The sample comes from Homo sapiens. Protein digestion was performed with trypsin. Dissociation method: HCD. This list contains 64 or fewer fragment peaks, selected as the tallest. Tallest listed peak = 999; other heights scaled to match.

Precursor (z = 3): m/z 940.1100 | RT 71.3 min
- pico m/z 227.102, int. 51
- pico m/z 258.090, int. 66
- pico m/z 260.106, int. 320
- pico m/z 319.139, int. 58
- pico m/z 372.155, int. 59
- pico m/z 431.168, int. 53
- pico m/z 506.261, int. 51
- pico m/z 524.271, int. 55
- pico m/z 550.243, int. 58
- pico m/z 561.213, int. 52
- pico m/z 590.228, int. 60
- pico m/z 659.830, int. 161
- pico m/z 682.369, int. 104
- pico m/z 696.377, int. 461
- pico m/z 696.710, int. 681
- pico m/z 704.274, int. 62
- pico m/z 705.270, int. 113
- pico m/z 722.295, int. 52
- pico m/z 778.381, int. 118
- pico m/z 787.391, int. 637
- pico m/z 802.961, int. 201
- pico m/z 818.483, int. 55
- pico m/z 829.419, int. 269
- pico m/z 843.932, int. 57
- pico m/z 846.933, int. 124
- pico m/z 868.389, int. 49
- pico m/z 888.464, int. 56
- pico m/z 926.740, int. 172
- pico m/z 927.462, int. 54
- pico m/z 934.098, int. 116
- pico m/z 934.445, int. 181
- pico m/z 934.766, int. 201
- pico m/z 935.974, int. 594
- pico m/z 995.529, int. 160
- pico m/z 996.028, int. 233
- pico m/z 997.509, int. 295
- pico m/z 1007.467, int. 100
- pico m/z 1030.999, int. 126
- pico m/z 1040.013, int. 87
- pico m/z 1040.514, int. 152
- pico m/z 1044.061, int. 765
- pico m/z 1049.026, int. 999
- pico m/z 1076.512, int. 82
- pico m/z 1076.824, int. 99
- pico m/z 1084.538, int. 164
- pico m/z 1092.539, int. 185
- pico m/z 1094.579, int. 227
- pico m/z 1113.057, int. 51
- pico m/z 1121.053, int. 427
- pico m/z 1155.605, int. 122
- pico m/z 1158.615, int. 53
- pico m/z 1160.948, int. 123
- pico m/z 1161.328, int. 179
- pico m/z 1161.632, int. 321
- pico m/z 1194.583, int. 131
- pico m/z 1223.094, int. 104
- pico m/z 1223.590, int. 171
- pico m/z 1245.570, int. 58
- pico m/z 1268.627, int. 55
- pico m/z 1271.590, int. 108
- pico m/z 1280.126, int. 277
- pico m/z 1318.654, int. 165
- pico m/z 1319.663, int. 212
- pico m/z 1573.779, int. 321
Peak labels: 829.419 y8, 997.509 y10, 1084.538 y11, 1318.654 y13, 659.830 y13 2+, 1573.779 y16, 787.391 y16 2+, 843.932 y17 2+, 935.974 y19 2+, 1049.026 y21 2+, 1092.539 y22 2+, 1121.053 y23 2+, 1194.583 y24 2+, 1223.094 y25 2+, 1280.126 y26 2+, 260.106 b2, 431.168 b4, 722.295 b7, 778.381 y16-H2O 2+, 927.462 y19-NH3 2+, 1040.013 y21-H2O 2+, 1040.514 y21-NH3 2+, 561.213 b5-NH3, 704.274 b7-H2O, 705.270 b7-NH3, 934.445 prec-NH3 3+, 227.102 internal-PE, 319.139 internal-NGF, 524.271 internal-PEPSL, 1223.590 y25 2+ iso1, 1319.663 y13 iso1
Putative peptide: MQNGFGSPEPSLPGTPHSPAPPSGGTWK
Est. probability: 0.90
Error: -3.5 ppm
Bond coverage: 13 of 27
Organism: Homo sapiens
Order not fixed by the main ion series: M1-Q2, P8-E9, P10-S11, P13-T15, P16-H17, P19-A20, P21-K28